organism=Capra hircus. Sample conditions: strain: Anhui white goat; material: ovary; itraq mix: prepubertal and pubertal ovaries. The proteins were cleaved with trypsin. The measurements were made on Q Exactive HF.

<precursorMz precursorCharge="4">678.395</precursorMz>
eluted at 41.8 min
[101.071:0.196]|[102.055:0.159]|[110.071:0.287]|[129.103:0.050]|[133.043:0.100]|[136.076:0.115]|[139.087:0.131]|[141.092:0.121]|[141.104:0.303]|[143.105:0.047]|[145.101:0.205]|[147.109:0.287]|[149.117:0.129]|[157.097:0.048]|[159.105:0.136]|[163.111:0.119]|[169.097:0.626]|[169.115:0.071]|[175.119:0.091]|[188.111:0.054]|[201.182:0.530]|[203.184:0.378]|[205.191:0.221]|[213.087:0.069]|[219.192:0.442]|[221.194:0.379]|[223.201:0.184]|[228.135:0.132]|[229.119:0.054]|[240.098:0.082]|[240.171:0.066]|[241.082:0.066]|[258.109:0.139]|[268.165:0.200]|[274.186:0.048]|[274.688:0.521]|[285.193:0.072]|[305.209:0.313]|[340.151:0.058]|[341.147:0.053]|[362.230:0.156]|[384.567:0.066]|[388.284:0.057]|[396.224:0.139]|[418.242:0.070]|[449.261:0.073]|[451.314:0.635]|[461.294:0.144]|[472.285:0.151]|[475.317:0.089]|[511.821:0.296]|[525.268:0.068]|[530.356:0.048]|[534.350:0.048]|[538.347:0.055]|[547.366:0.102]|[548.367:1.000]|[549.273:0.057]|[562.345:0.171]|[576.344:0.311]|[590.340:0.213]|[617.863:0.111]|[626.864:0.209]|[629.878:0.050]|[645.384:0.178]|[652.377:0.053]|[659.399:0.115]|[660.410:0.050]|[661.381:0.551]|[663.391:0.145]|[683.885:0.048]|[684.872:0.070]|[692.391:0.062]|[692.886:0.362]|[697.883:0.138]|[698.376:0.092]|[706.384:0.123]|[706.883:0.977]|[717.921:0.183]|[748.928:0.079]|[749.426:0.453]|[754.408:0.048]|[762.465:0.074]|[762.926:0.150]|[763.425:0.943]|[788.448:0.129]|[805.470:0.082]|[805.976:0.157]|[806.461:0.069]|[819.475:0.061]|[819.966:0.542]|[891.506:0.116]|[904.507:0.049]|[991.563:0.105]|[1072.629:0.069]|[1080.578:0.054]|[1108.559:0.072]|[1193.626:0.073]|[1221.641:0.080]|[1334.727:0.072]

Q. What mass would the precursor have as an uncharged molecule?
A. 2709.551 Da, where the mass equals 4 times (m/z − 1.00728).

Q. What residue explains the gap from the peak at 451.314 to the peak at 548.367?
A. Spacing 97.053 -> proline (P), residue mass 97.053.

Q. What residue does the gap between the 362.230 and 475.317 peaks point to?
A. The two peaks differ by 113.087; this matches leucine or isoleucine (L/I), residue mass 113.084.

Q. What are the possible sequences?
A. (itraq8)-GLDK(itraq8)ETC(cam)LIPAVQEPK(itraq8)
Conf.: confident, 99%

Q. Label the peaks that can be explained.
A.
- y1, 451.314
- y2, 548.367
- y2^2, 274.688
- y4, 805.470
- y7, 1072.629
- b1, 362.230
- b2, 475.317
- b3, 590.340
- b4^2, 511.821
- b5^2, 576.344
- b6^2, 626.864
- b7^2, 706.883
- b8^2, 763.425
- b9^2, 819.966
- y2-H2O, 530.356
- y3-H2O, 659.399
- y4-NH3, 788.448
- b6-H2O^2, 617.863
- b7-H2O^2, 697.883
- b7-NH3^2, 698.376
- b8-H2O^2, 754.408
- a3, 562.345
- int. PAV, 268.165
- int. PAVQ, 396.224
- int. K(itraq8)ET-H2O, 645.384
- int. K(itraq8)ET, 663.391
- imm(Q), 101.071
- imm(E), 102.055
- imm(C(cam)), 133.043
- cleaved tag, 305.209

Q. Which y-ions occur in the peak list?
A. y1, y2, y4 and y7.